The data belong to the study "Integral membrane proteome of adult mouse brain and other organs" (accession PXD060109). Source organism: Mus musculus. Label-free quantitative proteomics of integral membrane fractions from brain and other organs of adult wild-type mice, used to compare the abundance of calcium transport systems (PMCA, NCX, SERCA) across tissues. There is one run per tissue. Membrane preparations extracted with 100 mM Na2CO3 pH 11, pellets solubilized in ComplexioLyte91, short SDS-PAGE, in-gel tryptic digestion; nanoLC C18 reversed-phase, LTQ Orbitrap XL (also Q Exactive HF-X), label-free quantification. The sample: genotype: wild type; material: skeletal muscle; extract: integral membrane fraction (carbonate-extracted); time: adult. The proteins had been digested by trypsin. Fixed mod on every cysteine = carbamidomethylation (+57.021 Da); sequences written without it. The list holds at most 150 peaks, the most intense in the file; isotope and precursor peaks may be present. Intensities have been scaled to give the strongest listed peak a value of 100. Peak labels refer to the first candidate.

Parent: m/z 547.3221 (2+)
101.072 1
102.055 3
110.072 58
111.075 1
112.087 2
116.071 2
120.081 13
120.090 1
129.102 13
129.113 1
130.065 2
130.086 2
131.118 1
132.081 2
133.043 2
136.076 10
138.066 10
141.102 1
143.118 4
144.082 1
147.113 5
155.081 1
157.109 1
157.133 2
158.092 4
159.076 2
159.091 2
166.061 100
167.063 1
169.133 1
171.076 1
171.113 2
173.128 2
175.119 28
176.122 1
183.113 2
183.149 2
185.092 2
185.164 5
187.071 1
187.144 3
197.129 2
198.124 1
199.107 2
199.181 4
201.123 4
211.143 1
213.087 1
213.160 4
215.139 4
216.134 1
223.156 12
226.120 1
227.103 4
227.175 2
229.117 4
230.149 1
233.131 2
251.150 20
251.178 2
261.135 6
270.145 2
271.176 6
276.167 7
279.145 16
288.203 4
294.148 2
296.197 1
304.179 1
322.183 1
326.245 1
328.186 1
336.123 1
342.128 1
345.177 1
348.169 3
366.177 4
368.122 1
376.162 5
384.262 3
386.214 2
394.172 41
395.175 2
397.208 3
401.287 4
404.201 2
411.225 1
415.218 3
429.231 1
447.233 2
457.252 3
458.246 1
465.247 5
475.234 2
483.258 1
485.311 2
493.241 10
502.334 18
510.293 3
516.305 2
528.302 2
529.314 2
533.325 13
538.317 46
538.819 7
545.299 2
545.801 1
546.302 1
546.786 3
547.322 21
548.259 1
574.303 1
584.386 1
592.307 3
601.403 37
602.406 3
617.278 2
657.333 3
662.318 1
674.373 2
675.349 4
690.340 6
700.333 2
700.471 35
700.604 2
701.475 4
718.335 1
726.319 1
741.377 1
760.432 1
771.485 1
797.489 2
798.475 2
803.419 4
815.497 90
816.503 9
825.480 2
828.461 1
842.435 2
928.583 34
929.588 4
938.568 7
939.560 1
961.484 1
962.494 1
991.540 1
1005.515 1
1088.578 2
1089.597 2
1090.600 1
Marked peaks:
- Imm-H, 110.072
- Imm-H isotope, 111.075
- Imm-R-NH3, 112.087
- Imm-R, 129.113
- a1, 138.066
- y1-H2O, 157.109
- y1-NH3, 158.092
- b1, 166.061
- b1 isotope, 167.063
- int VT-CO, 173.128
- y1, 175.119
- y1 isotope, 176.122
- int VT-H2O, 183.113
- int TL-CO, 187.144
- int TL-H2O, 197.129
- int LL-CO, 199.181
- int VT, 201.123
- int TL, 215.139
- int LL, 227.175
- int LD, 229.117
- a2, 251.150
- b2-H2O, 261.135
- y2-NH3, 271.176
- b2, 279.145
- y2, 288.203
- int LDV, 328.186
- a3, 366.177
- b3-H2O, 376.162
- y3-NH3, 384.262
- b3, 394.172
- b3 isotope, 395.175
- y3, 401.287
- int DVVT, 415.218
- a4, 465.247
- b4-H2O, 475.234
- y4-NH3, 485.311
- b4, 493.241
- y4, 502.334
- prec-H2O++, 538.317
- prec-H2O++ isotope, 538.819
- prec++, 547.322
- b5-H2O, 574.303
- b5, 592.307
- y5, 601.403
- y5 isotope, 602.406
- b6-H2O, 675.349
- y6, 700.471
- y6 isotope, 701.475
- y7-H2O, 797.489
- y7-NH3, 798.475
- y7, 815.497
- y7 isotope, 816.503
- y8, 928.583
- y8 isotope, 929.588
Candidate: [Formyl]-HLDVVTLLR
Confidence: very likely, 90%
Other candidates: -
Calculated monoisotopic mass: 1092.6291 Da; Intensity explained: 74%; Observed mass: 1092.630 Da; Order taken from the database: none